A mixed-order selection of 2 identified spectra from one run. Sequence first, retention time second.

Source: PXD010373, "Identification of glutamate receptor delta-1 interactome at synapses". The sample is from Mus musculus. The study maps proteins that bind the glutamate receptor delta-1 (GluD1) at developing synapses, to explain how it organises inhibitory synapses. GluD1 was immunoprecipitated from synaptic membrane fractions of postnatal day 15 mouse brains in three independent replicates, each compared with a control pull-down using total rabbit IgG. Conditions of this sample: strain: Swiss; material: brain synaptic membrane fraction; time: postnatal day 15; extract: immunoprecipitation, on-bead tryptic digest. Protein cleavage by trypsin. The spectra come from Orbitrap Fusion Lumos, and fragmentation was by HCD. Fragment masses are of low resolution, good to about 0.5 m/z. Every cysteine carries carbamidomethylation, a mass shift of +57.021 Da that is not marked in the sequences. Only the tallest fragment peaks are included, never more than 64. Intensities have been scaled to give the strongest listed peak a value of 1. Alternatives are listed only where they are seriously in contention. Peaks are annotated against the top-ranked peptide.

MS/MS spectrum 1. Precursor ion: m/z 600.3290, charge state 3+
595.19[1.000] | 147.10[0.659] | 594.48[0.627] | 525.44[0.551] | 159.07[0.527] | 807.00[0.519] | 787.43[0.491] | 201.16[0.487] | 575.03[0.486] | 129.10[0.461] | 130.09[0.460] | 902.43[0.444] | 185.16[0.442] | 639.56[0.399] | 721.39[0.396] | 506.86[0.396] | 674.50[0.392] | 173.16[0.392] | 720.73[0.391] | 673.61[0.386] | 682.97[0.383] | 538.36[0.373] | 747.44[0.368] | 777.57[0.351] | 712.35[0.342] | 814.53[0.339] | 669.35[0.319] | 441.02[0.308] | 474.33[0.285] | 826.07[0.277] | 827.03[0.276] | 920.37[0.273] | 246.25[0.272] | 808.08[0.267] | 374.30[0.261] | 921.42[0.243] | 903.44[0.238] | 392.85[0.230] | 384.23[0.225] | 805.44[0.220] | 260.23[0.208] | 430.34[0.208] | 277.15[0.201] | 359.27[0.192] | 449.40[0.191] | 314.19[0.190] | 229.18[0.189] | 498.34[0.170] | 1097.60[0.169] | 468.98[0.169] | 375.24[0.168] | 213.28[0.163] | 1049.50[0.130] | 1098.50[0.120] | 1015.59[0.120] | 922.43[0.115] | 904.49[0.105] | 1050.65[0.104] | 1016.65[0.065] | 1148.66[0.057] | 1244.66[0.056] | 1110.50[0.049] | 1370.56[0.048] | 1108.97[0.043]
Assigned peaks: 147.10: y1 +K | 246.25: y2 +V | 359.27: y3 +L | 430.34: y4 +A | 787.43: y7 +DLE | 902.43: y8 +D | 1015.59: y9 +L | 807.00: y14 2+ | 538.36: y14 3+ | 669.35: b5 | 392.85: b6 2+ +D | 449.40: b7 2+ +L | 506.86: b8 2+ +D | 720.73: b12 2+ | 777.57: b13 2+ +L | 129.10: y1-H2O | 229.18: y2-NH3 | 1110.50: b9-NH3 | 260.23: a2 | 594.48: parent-H2O 3+ | 159.07: immonium W | 903.44: y8 13C | 1016.65: y9 13C
Candidate: WTRPKDLDDLEALVK [very strong, 99%]
Retention time: 65.4 min

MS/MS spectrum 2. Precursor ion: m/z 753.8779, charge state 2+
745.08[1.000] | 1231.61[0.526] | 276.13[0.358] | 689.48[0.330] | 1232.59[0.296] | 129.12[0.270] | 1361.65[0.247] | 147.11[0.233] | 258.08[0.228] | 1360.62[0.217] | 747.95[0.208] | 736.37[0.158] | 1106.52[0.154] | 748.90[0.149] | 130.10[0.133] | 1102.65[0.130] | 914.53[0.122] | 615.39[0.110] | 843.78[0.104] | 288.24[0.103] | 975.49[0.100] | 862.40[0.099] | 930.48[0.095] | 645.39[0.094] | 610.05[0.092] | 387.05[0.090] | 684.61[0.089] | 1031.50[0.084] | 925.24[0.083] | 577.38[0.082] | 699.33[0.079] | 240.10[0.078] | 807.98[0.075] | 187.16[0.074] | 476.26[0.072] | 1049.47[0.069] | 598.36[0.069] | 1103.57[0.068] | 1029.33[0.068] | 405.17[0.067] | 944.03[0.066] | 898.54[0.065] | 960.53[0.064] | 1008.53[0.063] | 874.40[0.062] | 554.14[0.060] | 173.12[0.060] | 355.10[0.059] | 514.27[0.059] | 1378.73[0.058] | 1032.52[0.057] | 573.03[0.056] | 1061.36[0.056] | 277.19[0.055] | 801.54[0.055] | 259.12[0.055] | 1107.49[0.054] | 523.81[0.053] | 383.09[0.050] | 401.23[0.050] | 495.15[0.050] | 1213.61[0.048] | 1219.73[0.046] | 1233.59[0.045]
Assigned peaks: 147.11: y1 +K | 276.13: y2 +E | 405.17: y3 +E | 476.26: y4 +A | 577.38: y5 +T | 862.40: y7 +RE | 975.49: y8 +I | 1106.52: y9 +M | 1219.73: y10 +L | 689.48: y12 2+ +GT | 187.16: b2 +EG | 288.24: b3 +T | 401.23: b4 +L | 645.39: b6 +MI | 801.54: b7 +R | 930.48: b8 +E | 1031.50: b9 +T | 1102.65: b10 +A | 1231.61: b11 +E | 1360.62: b12 +E | 129.12: y1-H2O | 258.08: y2-H2O | 383.09: b4-H2O | 514.27: b5-H2O | 1213.61: b11-H2O | 745.08: parent-H2O 2+ | 1032.52: b9 13C | 1103.57: b10 13C | 1107.49: y9 13C | 1232.59: b11 13C
Candidate: EGTLMIRETAEEK [very strong, 99%]
Retention time: 28.7 min